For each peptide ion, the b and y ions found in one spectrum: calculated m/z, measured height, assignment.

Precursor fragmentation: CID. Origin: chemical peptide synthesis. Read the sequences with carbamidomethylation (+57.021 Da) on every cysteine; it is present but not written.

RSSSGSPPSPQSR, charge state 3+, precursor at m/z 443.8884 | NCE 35
166.0899	1	b3^2+
175.1190	3	y1
244.1404	4	b2
281.6326	1	b6^2+
330.1590	26	b7^2+
331.1725	5	b3
336.1772	4	y6^2+
378.6854	1	b8^2+
384.7036	100	y7^2+
418.2045	5	b4
422.2014	22	b9^2+
428.2196	9	y8^2+
475.2259	4	b5
487.2623	5	y4
543.7623	4	y11^2+
562.2579	71	b6
574.2944	5	y5
578.2731	7	b12^2+
587.2784	2	y12^2+
671.3471	24	y6
768.3999	3	y7
843.3955	1	b9

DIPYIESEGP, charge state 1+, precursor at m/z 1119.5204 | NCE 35
489.2344	3	b4
518.2093	3	y5
602.3184	9	b5
631.2933	6	y6
731.3610	17	b6
818.3931	11	b7
891.4094	99	y8
947.4357	93	b8
1004.4571	100	b9

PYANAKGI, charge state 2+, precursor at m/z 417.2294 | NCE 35
132.1019	1	y1
189.1234	11	y2
261.1234	34	b2
317.2183	6	y3
323.1714	4	b6^2+
332.1605	12	b3
351.6821	8	b7^2+
368.7030	4	y7^2+
388.2554	6	y4
446.2034	5	b4
502.2984	15	y5
517.2405	11	b5
573.3355	100	y6
645.3355	19	b6
702.3569	2	b7
736.3988	26	y7

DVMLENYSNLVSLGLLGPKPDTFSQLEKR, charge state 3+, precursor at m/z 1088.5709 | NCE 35
346.1431	5	b3
380.7192	2	y6^2+
459.2272	5	b4
504.7773	2	y8^2+
545.3406	2	y4
562.2908	1	y9^2+
588.2698	4	b5
610.8171	4	y10^2+
674.8646	3	y11^2+
702.3127	3	b6
723.3910	7	y12^2+
751.9017	26	y13^2+
760.4312	4	y6
808.4437	10	y14^2+
865.3760	16	b7
893.4965	16	y16^2+
907.4996	1	y7
950.0386	14	y17^2+
952.4081	5	b8
993.5546	52	y18^2+
1008.5472	8	y8
1022.5428	8	b19^2+
1043.0887	15	y19^2+
1066.4509	11	b9
1071.0692	15	b20^2+
1099.6309	9	y20^2+
1123.5742	2	y9
1156.6522	32	y21^2+
1179.5350	9	b10
1200.1683	100	y22^2+
1220.6270	9	y10
1278.6035	8	b11
1281.7000	51	y23^2+
1296.1567	2	b24^2+
1338.7214	89	y24^2+
1348.7219	5	y11
1360.1860	1	b25^2+
1365.6355	4	b12
1403.2427	87	y25^2+
1416.7280	6	b26^2+
1445.7747	3	y12
1459.7848	24	y26^2+
1478.7196	2	b13
1481.2494	3	b27^2+
1502.7961	4	y13
1525.3049	9	y27^2+
1535.7410	2	b14
1545.2969	2	b28^2+
1615.8802	2	y14
1761.9092	2	b16

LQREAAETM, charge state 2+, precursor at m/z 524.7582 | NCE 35
150.0583	5	y1
242.1499	8	b2
251.1060	61	y2
264.1505	1	b4^2+
335.1876	4	b6^2+
380.1486	6	y3
398.2510	11	b3
399.7089	9	b7^2+
404.1869	2	y7^2+
450.2327	90	b8^2+
451.1857	39	y4
468.2162	8	y8^2+
598.3307	28	b5
651.2654	3	y6
669.3679	32	b6
798.4105	100	b7
807.3665	15	y7
899.4581	38	b8
935.4251	1	y8

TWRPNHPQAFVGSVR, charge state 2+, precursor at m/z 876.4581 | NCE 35
288.1343	9	b2
418.2408	7	y4
444.2354	39	b3
445.2250	11	b7^2+
480.7667	2	y9^2+
509.2543	9	b8^2+
517.3093	7	y5
544.7728	7	b9^2+
549.2961	4	y10^2+
618.3071	20	b10^2+
655.3311	48	b5
664.3777	7	y6
667.8412	13	b11^2+
696.3520	7	b12^2+
732.8946	15	y13^2+
735.4148	15	y7
739.8680	9	b13^2+
789.4022	9	b14^2+
792.3900	50	b6
825.9342	9	y14^2+
863.4734	2	y8
889.4427	2	b7
960.5261	80	y9
1017.5013	9	b8
1088.5385	7	b9
1097.5851	26	y10
1211.6279	7	y11
1235.6068	7	b10
1308.6808	100	y12
1334.6753	7	b11
1577.7971	20	b14

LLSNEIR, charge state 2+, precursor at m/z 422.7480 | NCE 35
175.1190	4	y1
227.1754	34	b2
288.2030	6	y2
309.6639	2	y5^2+
314.2074	3	b3
366.2060	4	y6^2+
417.2456	1	y3
531.2885	4	y4
557.2930	3	b5
618.3206	100	y5
670.3770	2	b6
731.4046	5	y6

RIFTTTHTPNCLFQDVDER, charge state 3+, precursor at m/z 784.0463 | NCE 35
304.1616	75	y2
360.7056	1	b6^2+
417.2609	3	b3
419.1885	7	y3
429.2350	11	b7^2+
454.7090	4	y7^2+
479.7589	37	b8^2+
511.2511	2	y8^2+
518.2569	27	y4
528.2853	2	b9^2+
585.3067	7	b10^2+
591.2664	5	y9^2+
619.3562	7	b5
633.2839	15	y5
648.2879	4	y10^2+
665.3221	8	b11^2+
696.8143	66	y11^2+
720.4039	23	b6
721.8641	22	b12^2+
747.3381	47	y12^2+
761.3424	22	y6
795.3983	9	b13^2+
815.8676	2	y13^2+
857.4628	35	b7
859.4276	15	b14^2+
866.3914	3	y14^2+
908.4108	55	y7
916.9410	21	b15^2+
958.5105	56	b8
966.4753	10	b16^2+
967.4391	4	y16^2+
1021.4949	11	y8
1023.9887	100	b17^2+
1040.9733	1	y17^2+
1055.5632	1	b9
1088.5100	13	b18^2+
1097.5153	4	y18^2+
1169.6062	1	b10
1181.5255	9	y9
1295.5685	3	y10
1329.6368	1	b11
1392.6212	32	y11
1493.6689	3	y12

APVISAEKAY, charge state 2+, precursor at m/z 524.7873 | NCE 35
169.0972	10	b2
182.0812	11	y1
253.1183	6	y2
268.1656	21	b3
381.2133	31	y3
391.2082	2	y7^2+
398.7318	3	b8^2+
434.2504	14	b9^2+
440.7424	5	y8^2+
468.2816	16	b5
489.2687	30	y9^2+
510.2558	15	y4
539.3188	3	b6
581.2930	24	y5
668.3250	100	y6
781.4091	56	y7
796.4564	16	b8
867.4935	32	b9
880.4775	19	y8